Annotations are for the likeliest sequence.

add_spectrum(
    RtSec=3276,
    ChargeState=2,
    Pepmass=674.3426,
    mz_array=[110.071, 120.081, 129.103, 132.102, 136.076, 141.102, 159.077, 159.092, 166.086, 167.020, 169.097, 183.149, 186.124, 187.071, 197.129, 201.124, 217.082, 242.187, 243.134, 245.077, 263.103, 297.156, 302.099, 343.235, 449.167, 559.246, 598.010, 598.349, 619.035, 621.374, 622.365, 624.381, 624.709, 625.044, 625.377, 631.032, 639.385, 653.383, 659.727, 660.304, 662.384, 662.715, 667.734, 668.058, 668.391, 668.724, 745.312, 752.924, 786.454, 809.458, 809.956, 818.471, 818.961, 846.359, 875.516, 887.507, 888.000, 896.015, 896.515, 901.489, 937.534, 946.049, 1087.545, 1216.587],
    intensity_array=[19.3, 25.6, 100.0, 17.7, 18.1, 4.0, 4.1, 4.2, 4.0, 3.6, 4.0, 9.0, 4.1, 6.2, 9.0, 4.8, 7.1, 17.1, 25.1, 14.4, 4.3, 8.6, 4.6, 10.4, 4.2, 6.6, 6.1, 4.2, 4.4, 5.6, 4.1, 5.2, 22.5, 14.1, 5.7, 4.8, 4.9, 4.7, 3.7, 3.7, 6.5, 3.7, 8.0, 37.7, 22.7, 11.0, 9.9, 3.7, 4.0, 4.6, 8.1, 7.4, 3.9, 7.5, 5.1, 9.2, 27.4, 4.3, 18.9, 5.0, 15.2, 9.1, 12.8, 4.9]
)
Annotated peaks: y1 +L 132.10 | b2 +LK 242.19 | b3 +T 343.24 | b6 +PAQ 639.39 | b7 +F 786.45 | b10 +DAD 1087.55 | b11 +E 1216.59 | y2-H2O 243.13 | b6-H2O 621.37 | int. PAQ 297.16 | int. DAD 302.10 | int. FDAD 449.17 | immonium F 120.08
Best hit: LKTPAQFDADEL [0.99]
Order not shown by the fragments: L1-K2, P4-Q6, D8-D10

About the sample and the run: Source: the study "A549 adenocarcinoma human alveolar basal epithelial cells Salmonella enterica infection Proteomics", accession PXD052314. The study covers Escherichia coli and Homo sapiens. Take into account that no protease digestion was applied to these peptides. The fragmentation method was HCD, and the measurements were made on Orbitrap Exploris 480.